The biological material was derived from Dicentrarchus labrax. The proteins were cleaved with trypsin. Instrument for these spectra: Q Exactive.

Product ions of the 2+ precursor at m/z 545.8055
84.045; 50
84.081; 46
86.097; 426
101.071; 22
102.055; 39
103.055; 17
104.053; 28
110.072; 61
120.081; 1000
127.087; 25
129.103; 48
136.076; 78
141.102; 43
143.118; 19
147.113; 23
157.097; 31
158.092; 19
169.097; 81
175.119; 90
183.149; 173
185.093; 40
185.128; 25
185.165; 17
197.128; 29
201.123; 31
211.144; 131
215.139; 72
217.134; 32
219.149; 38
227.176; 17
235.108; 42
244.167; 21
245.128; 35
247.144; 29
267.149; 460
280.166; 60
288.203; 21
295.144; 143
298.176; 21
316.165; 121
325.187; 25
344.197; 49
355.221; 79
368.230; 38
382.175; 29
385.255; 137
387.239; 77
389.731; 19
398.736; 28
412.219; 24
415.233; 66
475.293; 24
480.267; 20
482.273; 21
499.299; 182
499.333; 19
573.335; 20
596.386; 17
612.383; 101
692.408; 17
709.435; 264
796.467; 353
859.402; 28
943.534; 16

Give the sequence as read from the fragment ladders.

The precursor sits at m/z 545.8055 with charge 2+, so the neutral mass is 1089.596 Da.

y ions: C-terminus first, starting mass water plus a proton (19.018):
y1 175.119: +156.101 = R
y2 288.203: +113.084 = L/I
y3 385.255: +97.052 = P
y4 499.299: +114.044 = N
y5 612.383: +113.084 = L/I
y6 709.435: +97.052 = P
y7 796.467: +87.032 = S
y8 943.534: +147.067 = F
Gap from the last y ion to MH+: 147.07 = F

b series (read from the N-terminus; start 1.007, a proton):
b2 295.144: +294.137 = a mass that would fit F + F
b3 382.175: +87.031 = S

Assigned peptide FFSPLNPLR, theoretical mass 1089.597 Da. The mass differences alone cannot distinguish L from I.

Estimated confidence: very high, 99%
Fragment assignments: 175.119 [y1]; 288.203 [y2]; 385.255 [y3]; 499.299 [y4]; 612.383 [y5]; 709.435 [y6]; 355.221 [y6²⁺]; 796.467 [y7]; 398.736 [y7²⁺]; 943.534 [y8]; 295.144 [b2]; 382.175 [b3]; 158.092 [y1-NH3]; 368.230 [y3-NH3]; 482.273 [y4-NH3]; 692.408 [y6-NH3]; 389.731 [y7-H2O²⁺]; 267.149 [a2]; 157.097 [int(SP-CO)]; 183.149 [int(PL-CO)]; 185.093 [int(SP)]; 211.144 [int(PL)]; 235.108 [int(FS)]; 280.166 [int(SPL-H2O)]; 298.176 [int(SPL)]; 325.187 [int(PLN)]; 412.219 [int(SPLN)]; 86.097 [immonium L/I]; 120.081 [immonium F]